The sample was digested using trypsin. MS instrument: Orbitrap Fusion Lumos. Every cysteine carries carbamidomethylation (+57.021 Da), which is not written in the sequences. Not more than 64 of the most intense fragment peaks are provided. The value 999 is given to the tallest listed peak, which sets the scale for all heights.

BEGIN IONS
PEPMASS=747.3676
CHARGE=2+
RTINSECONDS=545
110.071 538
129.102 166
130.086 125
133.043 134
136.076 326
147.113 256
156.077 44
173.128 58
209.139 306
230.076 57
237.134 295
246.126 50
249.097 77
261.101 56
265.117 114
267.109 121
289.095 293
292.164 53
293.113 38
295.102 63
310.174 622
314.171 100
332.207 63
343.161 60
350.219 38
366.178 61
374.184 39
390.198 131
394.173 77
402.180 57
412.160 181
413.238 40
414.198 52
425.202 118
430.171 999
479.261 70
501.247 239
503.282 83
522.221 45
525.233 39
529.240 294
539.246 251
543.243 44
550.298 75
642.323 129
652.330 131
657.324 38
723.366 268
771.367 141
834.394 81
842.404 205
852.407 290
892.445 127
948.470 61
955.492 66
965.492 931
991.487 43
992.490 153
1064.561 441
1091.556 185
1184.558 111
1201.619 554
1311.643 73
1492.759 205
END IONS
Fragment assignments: 110.071 is imm H, 129.102 is y1-H2O, 130.086 is y1-NH3, 136.076 is imm Y, 147.113 is y1, 209.139 is internal HV-CO, 230.076 is internal ND, 237.134 is internal HV, 249.097 is internal EH-H2O, 265.117 is a2, 267.109 is internal EH, 292.164 is y2-H2O, 293.113 is b2, 310.174 is y2, 314.171 is internal LEA, 343.161 is internal LND, 350.219 is internal HVL, 366.178 is internal EHV, 402.180 is a3, 412.160 is b3-H2O, 413.238 is internal VLEA, 414.198 is internal ALND, 425.202 is y3, 430.171 is b3, 479.261 is internal EHVL, 501.247 is a4, 522.221 is y4-NH3, 529.240 is b4, 539.246 is y4, 642.323 is b5, 652.330 is y5, 657.324 is y11-NH3++, 723.366 is y6, 771.367 is b6, 834.394 is y7-H2O, 842.404 is b7, 852.407 is y7, 948.470 is y8-NH3, 955.492 is b8, 965.492 is y8, 1064.561 is y9, 1184.558 is b10, 1201.619 is y10
Best candidate: YEHVLEALNDYK [99%]
Precursor error: +0.6 ppm
Share of listed intensity explained: 82%
Cleavages seen: 10 of 11
Order taken from the database: Y1-E2